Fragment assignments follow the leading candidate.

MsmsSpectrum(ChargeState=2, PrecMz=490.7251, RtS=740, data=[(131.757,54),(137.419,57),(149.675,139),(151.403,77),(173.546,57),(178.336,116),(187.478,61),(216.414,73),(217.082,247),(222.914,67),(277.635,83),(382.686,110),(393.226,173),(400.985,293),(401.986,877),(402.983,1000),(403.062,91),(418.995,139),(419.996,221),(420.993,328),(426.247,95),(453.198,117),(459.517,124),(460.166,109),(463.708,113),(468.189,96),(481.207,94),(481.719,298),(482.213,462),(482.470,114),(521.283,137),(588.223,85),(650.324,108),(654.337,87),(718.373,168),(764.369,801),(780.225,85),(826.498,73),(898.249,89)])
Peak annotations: y3 (393.226), y4 (521.283), y5 (650.324), y6 (764.369), y6 2+ (382.686), b2 (217.082), b4 (460.166), b5 (588.223), precursor-H2O 2+ (481.719), precursor-NH3 2+ (482.213)
What it could be: {"SENEQFAR": 0.95}
Modified residues: none; Calculated mass: 979.4359 Da; Precursor error: -0.3 ppm; Share of listed intensity explained: 34%; Protein: Pyruvate carboxylase (pycA, A0A0H3JRU9); Position in protein: 89-96; Taxon: Staphylococcus aureus; Cleavage: one end was not made by the enzyme; Residues whose order the peaks leave open: S1-E2, F6-R8

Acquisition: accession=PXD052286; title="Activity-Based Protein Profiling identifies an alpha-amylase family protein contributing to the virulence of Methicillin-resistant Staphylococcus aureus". The sample originates from Staphylococcus aureus. The digesting enzyme was trypsin. MS/MS on LTQ Orbitrap, fragmentation by CID.